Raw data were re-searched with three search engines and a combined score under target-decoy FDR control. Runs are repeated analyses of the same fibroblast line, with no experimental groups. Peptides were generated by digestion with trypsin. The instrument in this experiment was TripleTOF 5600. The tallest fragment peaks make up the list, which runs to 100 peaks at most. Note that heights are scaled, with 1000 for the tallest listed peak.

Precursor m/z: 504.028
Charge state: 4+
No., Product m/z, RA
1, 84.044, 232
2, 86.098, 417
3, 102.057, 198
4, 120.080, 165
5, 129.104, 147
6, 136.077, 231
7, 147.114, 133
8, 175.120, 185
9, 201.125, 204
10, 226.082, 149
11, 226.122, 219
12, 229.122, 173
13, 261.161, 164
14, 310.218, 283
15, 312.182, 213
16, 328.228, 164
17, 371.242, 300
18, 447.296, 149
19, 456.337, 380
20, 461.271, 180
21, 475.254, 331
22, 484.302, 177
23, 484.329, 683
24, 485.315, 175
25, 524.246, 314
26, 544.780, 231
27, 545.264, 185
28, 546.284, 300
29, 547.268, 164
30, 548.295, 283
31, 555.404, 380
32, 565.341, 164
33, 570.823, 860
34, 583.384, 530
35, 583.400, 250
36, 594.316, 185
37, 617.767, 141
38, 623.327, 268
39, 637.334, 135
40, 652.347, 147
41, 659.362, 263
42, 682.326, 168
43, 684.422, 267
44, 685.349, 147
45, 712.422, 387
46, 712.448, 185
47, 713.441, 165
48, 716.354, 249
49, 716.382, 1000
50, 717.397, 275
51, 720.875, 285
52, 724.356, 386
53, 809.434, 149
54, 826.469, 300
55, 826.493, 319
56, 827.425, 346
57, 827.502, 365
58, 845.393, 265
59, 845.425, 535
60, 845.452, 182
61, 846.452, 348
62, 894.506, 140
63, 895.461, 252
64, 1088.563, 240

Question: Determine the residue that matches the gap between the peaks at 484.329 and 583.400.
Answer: The step is 99.071; valine (V) has residue mass 99.068 and matches it.

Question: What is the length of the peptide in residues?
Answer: The peptide has 18 residues.

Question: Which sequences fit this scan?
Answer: RITIVENVGSVEGLAYHR
Match confidence: 99%

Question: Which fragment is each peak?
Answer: 84.044 (immonium E-H2O) | 86.098 (immonium L/I) | 102.057 (immonium E) | 136.077 (immonium Y) | 175.120 (y1) | 312.182 (y2) | 328.228 (int. ITI) | 371.242 (b3) | 475.254 (y3) | 484.329 (b4) | 544.780 (y10^2) | 546.284 (y4) | 548.295 (y15^3) | 555.404 (a5) | 583.400 (b5) | 594.316 (y11^2) | 659.362 (y5) | 712.448 (b6) | 716.382 (y6) | 826.469 (b7) | 827.425 (y7-H2O) | 845.425 (y7) | 1088.563 (y10)

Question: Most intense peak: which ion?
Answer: mz=716.382; ion=y6; description=the last 6 residues (GLAYHR), charge 1+

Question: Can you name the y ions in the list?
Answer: y1, y2, y3, y4, y5, y6, y7, y10, y11 and y15.